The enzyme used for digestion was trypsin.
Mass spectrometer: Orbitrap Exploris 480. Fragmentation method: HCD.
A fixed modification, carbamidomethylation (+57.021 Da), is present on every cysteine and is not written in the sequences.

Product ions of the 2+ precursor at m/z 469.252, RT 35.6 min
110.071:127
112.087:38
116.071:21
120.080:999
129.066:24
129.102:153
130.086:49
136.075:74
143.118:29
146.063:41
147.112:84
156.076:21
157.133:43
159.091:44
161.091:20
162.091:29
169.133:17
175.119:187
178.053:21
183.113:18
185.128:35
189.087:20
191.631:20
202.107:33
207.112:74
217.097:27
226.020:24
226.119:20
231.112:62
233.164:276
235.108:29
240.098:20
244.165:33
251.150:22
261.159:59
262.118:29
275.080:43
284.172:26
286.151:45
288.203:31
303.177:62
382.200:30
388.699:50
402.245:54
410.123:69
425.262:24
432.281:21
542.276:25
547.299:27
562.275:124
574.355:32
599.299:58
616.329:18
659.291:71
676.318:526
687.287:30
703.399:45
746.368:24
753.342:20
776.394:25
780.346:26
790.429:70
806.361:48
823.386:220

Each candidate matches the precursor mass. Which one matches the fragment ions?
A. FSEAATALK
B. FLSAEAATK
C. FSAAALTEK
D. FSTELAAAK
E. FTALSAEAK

Pick A, FSEAATALK.

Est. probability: 95%
Lower-ranked matches: FSEKLADK (confidence 5%)
Labelled peaks under the best match: 147.112 is y1 +K | 432.281 is y4 +TAL | 574.355 is y6 +AA | 703.399 is y7 +E | 790.429 is y8 +S | 235.108 is b2 +FS | 129.102 is y1-H2O | 130.086 is y1-NH3 | 217.097 is b2-H2O | 207.112 is a2 | 120.080 is imm. F